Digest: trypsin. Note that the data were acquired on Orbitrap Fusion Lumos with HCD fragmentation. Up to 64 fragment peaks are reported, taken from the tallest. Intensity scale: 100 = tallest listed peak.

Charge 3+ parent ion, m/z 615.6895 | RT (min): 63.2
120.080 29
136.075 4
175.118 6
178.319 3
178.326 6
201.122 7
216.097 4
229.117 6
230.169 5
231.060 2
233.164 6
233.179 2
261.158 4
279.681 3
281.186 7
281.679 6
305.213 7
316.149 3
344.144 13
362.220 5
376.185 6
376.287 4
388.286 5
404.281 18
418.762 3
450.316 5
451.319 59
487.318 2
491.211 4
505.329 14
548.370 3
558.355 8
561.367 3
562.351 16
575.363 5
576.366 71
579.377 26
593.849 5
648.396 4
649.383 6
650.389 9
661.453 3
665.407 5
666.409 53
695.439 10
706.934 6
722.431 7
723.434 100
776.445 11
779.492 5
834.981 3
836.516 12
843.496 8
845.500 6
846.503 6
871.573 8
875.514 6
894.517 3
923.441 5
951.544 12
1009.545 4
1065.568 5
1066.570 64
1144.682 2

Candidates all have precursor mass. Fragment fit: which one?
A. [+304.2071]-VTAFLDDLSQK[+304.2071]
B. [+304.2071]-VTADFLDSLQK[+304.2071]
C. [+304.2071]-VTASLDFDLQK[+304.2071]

Answer: A
Matched b and y ions by option: 13 for A, 9 for B and 5 for C.

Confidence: very high, 99%
Explained peaks: 120.080 is imm F, 201.122 is int(LS), 216.097 is int(SQ), 229.117 is int(LD), 231.060 is int(DD), 233.164 is int(FL-28), 261.158 is int(FL), 281.679 is y2-17(2+), 305.213 is whole tag, 316.149 is int(DLS), 344.144 is int(LDD), 376.185 is int(FLD), 376.287 is a1, 404.281 is b1, 451.319 is y1, 487.318 is b2-18, 491.211 is int(FLDD), 505.329 is b2, 548.370 is a3, 558.355 is b3-18, 561.367 is y2-18, 562.351 is y2-17, 576.366 is b3, 579.377 is y2, 648.396 is y3-18, 649.383 is y3-17, 666.409 is y3, 695.439 is a4, 723.434 is b4, 779.492 is y4, 836.516 is b5, 894.517 is y5, 951.544 is b6, 1009.545 is y6, 1066.570 is b7